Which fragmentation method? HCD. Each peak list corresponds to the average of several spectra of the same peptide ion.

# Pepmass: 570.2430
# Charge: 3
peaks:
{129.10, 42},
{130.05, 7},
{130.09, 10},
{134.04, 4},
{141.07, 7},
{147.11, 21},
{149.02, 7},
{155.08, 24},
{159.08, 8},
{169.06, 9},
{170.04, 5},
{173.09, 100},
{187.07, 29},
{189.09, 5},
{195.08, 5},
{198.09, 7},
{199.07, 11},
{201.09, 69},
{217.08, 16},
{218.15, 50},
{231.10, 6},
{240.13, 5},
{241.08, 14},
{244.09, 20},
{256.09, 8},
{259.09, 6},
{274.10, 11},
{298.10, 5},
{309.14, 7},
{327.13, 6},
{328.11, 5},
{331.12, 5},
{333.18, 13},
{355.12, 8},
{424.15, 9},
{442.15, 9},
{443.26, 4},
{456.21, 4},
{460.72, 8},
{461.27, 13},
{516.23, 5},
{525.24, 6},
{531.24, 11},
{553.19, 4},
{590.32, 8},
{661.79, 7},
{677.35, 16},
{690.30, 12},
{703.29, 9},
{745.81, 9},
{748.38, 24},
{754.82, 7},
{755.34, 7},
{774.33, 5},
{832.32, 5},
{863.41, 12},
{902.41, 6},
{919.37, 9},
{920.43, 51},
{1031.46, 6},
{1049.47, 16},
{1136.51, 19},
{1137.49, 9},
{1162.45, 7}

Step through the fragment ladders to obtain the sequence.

For precursor m/z 570.2430 and charge 3+: neutral mass 1707.707 Da.

Take water plus a proton (19.018) as the start and read the y series from the C-terminus:
y1 147.11: +128.09 = K
y2 218.15: +71.04 = A
y3 333.18: +115.03 = D
y4 461.27: +128.09 = K
y5 590.32: +129.05 = E
y6 677.35: +87.03 = S
y7 748.38: +71.03 = A
y8 863.41: +115.03 = D
y9 920.43: +57.02 = G
y10 1049.47: +129.04 = E
y11 1136.51: +87.04 = S
How far from the last y ion to MH+? 572.20 = an unassigned stretch

The steps fix [572.20]SEGDASEKDAK, where a mass stands for residues that they leave open.

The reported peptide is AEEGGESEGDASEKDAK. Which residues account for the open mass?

572.20 = AEEGGE (calculated 572.208)
Whole peptide: calculated 1707.707 Da, measured 1707.707.

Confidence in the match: almost certain, 99%
Fragment matches: {"y1-H2O": 129.10, "y1-NH3": 130.09, "internal AS-H2O": 141.07, "y1": 147.11, "internal AS": 159.08, "internal EG-H2O": 169.06, "a2": 173.09, "internal EG": 187.07, "internal ES-CO": 189.09, "internal ES-H2O": 199.07, "b2": 201.09, "internal ES": 217.08, "y2": 218.15, "internal EE-CO": 231.10, "internal EE-H2O": 241.08, "internal EGG": 244.09, "internal GES-H2O": 256.09, "internal EE": 259.09, "internal GES": 274.10, "internal GGES": 331.12, "y3": 333.18, "y4-H2O": 443.26, "y9^2": 460.72, "y4": 461.27, "y10-H2O^2": 516.23, "y10^2": 525.24, "y5": 590.32, "y13^2": 661.79, "y6": 677.35, "y14^2": 690.30, "y15-H2O^2": 745.81, "y7": 748.38, "y15^2": 754.82, "y8": 863.41, "y9": 920.43, "y10-H2O": 1031.46, "y10": 1049.47, "y11": 1136.51}